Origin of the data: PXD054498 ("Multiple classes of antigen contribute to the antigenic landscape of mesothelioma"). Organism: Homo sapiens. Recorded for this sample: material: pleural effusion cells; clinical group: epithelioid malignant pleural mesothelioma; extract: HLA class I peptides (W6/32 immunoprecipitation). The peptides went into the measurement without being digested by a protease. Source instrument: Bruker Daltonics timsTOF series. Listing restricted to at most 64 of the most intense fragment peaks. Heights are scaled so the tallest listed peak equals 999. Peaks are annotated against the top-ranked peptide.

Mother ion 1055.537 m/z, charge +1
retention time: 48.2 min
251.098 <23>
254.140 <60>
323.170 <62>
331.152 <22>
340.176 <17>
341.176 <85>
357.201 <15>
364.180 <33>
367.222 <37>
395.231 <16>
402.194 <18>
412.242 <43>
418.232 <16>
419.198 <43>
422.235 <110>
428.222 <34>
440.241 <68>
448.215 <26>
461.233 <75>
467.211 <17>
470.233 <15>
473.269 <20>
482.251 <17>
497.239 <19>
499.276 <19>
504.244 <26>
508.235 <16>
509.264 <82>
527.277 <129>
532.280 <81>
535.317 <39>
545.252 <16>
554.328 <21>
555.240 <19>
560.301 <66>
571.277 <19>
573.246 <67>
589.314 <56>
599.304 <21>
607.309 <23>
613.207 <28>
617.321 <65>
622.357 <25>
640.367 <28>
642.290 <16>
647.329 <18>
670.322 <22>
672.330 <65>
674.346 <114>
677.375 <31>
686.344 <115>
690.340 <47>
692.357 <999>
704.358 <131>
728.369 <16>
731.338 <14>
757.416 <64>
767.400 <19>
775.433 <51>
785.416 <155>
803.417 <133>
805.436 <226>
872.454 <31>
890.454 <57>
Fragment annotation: 251.10 b2, 331.15 internal GSVS, 341.18 internal PVGS, 364.18 b3, 440.24 internal PVGSV, 461.23 b4, 473.27 internal YLPV, 527.28 internal PVGSVS, 560.30 b5, 599.30 b6-H2O, 617.32 b6, 674.35 y7-H2O, 686.34 b7-H2O, 692.36 y7, 704.36 b7, 775.43 a8, 785.42 b8-H2O, 803.42 b8, 805.44 y8, 872.45 b9-H2O, 890.45 b9
Proposed peptide: SYLPVGSVSF 0.99
Modified residues: none
Formula: C50H74N10O15
Calculated monoisotopic mass: 1054.5335 Da
Bonds covered: 8 of 9
Organism: Homo sapiens
Residues whose order the peaks leave open: S1-Y2